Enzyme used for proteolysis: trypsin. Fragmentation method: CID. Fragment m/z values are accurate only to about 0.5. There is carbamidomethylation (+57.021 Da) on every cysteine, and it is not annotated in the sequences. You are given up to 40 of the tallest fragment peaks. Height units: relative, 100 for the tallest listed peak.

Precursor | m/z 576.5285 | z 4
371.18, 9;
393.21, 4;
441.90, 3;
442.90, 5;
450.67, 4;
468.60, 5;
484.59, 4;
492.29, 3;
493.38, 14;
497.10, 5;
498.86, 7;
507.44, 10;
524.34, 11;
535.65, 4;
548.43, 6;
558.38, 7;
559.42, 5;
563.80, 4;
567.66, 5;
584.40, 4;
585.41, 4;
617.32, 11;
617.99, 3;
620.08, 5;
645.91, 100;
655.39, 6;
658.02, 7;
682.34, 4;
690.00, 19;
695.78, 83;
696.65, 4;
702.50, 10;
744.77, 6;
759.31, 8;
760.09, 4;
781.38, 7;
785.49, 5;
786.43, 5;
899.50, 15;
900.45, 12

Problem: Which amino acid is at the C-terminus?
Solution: Arginine [R].

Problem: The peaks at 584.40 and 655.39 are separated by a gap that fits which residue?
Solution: With a residue mass of 71.04, alanine (A) matches the gap of 70.99.

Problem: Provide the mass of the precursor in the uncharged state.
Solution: 2302.085 Da. Working: subtract the proton mass 1.00728 from the m/z, then multiply by 4.

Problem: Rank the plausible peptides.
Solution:
1) AFLDHAMNLGADYVATGHYAR[Label:13C(6)15N(4)] - near certain

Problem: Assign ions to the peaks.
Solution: 507.44 b9++, 524.34 y9++, 584.40 b5, 617.32 y11++, 645.91 y12++, 655.39 b6, 695.78 y19+++, 702.50 y13++, 759.31 y14++, 785.49 y7

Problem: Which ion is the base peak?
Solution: m/z 645.91 represents y12++, namely the last 12 residues (GADYVATGHYAR), charge 2+.